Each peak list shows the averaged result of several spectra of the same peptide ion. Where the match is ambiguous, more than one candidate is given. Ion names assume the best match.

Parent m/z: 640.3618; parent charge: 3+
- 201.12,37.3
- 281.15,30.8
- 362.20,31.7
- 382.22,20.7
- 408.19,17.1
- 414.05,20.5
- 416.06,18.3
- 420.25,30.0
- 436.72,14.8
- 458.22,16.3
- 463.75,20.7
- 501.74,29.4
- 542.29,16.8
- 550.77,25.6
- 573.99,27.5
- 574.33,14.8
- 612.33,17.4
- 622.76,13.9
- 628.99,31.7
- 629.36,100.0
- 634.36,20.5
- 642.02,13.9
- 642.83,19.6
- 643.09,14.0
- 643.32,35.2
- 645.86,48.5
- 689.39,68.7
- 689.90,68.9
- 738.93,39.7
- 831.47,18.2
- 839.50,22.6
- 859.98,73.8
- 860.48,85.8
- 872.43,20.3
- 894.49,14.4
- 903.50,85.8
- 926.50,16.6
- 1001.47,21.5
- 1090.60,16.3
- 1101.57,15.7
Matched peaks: 201.12 is b2, 362.20 is y3, 420.25 is y8(2+), 463.75 is b9(2+), 542.29 is b6, 612.33 is y6-NH3, 629.36 is y6, 634.36 is precursor-H2O(3+), 645.86 is b13(2+), 689.39 is y13(2+), 689.90 is y13(2+) iso1, 738.93 is y14(2+), 831.47 is y16(2+), 839.50 is y8, 859.98 is y17(2+), 860.48 is y17(2+) iso1, 894.49 is y18-H2O(2+), 903.50 is y18(2+), 926.50 is b9
Best match: LSGGQVVREPGPLPGINTK
Certainty: very high, 99%
Modifications: none | Calculated monoisotopic mass: 1918.0636 Da | Cleavages seen: 9 of 18 | Order not shown by the fragments: G4-Q5, V7-E9, P10-G11, P12-L13, P14-I16, N17-K19

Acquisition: Taxon: Zea mays. The peptide ions were fragmented by CID.